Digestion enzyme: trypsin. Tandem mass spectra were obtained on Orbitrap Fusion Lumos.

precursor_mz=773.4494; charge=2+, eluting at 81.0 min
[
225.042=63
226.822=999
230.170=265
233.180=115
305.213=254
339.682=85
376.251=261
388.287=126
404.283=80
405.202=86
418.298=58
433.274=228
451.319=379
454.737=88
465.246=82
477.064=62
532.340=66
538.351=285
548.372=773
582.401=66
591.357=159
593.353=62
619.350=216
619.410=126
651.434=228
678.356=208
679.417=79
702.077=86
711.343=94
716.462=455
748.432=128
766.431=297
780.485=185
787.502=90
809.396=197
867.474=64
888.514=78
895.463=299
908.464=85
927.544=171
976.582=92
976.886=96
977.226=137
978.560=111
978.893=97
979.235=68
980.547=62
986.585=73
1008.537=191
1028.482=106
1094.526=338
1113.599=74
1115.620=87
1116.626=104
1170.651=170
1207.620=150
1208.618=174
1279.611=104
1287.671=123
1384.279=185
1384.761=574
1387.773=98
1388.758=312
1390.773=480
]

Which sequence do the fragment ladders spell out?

The precursor's neutral mass is 1544.884 Da, given m/z 773.4494 and charge 2+.

Starting from water plus a proton (19.018), the y series reads from the C-terminus:
y1 451.319: +432.301 = K(+304.21)
y2 538.351: +87.032 = S
y3 651.434: +113.083 = L/I
y4 780.485: +129.051 = E
y5 927.544: +147.059 = F
y7 1170.651: +243.107 = a gap consistent with G + W
MH+ exceeds the last y ion by 375.24, corresponding to A with the terminal +304.21

b series from the N-terminal end, starting value H+ (1.007):
b1 376.251: +375.244 = A with the terminal +304.21
b2 433.274: +57.023 = G
b3 619.350: +186.076 = W
b5 895.463: +276.113 = a gap consistent with E + F
b6 1008.537: +113.074 = L/I
MH+ - H2O - last b ion: 519.34 = a gap consistent with K(+304.21) + S

For the matched peptide, [TMTpro]-AGWFELSK[TMTpro], the calculated mass is 1544.885 Da. The steps do not tell L from I, so the letters chosen there are not shown by the ladders.

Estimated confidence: 99%
Matched peaks: cleaved tag at 305.213, b1 at 376.251, b2 at 433.274, y1 at 451.319, y2 at 538.351, a3 at 591.357, b3 at 619.350, y3 at 651.434, y4 at 780.485, b5 at 895.463, y5 at 927.544, a6 at 980.547, b6 at 1008.537, y7 at 1170.651